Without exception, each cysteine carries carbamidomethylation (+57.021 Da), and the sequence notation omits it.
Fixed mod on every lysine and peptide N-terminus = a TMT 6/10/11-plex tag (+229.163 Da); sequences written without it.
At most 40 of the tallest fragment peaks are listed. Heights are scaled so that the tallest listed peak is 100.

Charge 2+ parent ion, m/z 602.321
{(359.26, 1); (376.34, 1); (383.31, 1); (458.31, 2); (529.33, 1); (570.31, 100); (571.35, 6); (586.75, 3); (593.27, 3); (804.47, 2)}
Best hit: EVAAGM(+15.99)PQR
How sure: 90%
Calculated mass: 1202.6280 Da
Backbone bonds with an ion: 3 of 8
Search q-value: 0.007
Taxon: Paratrimastix pyriformis
Residues whose order the peaks leave open: A3-M6, P7-R9
Fragment ions: b1 (359.26) | b2 (458.31) | precursor-H2O++ (593.27) | b6 (804.47)

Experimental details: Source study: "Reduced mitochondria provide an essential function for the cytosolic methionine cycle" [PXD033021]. Organism: Paratrimastix pyriformis. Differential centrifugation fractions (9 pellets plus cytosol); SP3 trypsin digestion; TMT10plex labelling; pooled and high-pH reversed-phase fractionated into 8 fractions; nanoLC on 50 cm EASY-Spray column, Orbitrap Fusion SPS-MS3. Experimental condition: material: cells; tmt channels: differential centrifugation subcellular fractions (LOPIT). Proteins were cut into peptides with trypsin. The fragmentation method was CID, and the measurements were made on Orbitrap Fusion. MS2 resolution: low (0.5 m/z tolerance).